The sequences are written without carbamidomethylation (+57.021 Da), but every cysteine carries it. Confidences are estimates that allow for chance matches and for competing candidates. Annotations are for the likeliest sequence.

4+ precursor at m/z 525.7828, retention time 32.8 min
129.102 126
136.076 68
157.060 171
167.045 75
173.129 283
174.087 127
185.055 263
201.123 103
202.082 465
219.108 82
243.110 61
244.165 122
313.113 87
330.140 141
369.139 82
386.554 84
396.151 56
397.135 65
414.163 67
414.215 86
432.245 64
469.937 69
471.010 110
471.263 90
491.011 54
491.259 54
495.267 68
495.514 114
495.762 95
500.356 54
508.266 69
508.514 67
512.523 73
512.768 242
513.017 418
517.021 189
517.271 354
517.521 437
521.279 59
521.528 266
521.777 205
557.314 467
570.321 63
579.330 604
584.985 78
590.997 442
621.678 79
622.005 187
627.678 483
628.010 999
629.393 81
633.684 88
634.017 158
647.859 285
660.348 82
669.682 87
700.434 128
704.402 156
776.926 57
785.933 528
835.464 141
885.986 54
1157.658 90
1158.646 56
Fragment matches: [(244.17, "y2 +PK"), (500.36, "y4 +KK"), (629.39, "y5 +E"), (700.43, "y6 +A"), (1157.66, "y11"), (579.33, "y11^2"), (386.55, "y11^3"), (647.86, "y12^2 +H"), (432.25, "y12^3"), (704.40, "y13^2 +I"), (469.94, "y13^3"), (785.93, "y14^2 +Y"), (835.46, "y15^2 +V"), (557.31, "y15^3"), (885.99, "y16^2 +T"), (591.00, "y16^3"), (633.68, "y17^3 +Q"), (202.08, "b2 +SN"), (330.14, "b3 +Q"), (129.10, "y1-H2O"), (570.32, "y11-H2O^2"), (776.93, "y14-H2O^2"), (185.06, "b2-NH3"), (313.11, "b3-NH3"), (414.16, "b4-NH3"), (174.09, "a2"), (521.28, "prec-H2O^4"), (521.53, "prec-NH3^4"), (173.13, "internal TV-CO"), (201.12, "internal TV"), (243.11, "internal NQ"), (414.22, "internal YIH"), (136.08, "imm(Y)"), (521.78, "prec-NH3^4 M+1"), (634.02, "y17^3 M+1")]
Best candidate: SNQTVYIHPSSSVAEKKPK (0.99)
Modified residues: none
Calculated monoisotopic mass: 2099.1011 Da
Precursor mass error: +0.5 ppm
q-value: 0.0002
Protein: Pre-mRNA-splicing factor ATP-dependent RNA helicase-like protein cdc28 (cdc28, Q10752)
Organism: Schizosaccharomyces pombe
Neutral mass: 2099.102 Da

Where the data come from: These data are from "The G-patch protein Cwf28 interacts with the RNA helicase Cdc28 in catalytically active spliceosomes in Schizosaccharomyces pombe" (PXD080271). Source species: Schizosaccharomyces pombe. The protease here was trypsin. Acquisition details: instrument LTQ Orbitrap Elite, fragmentation HCD.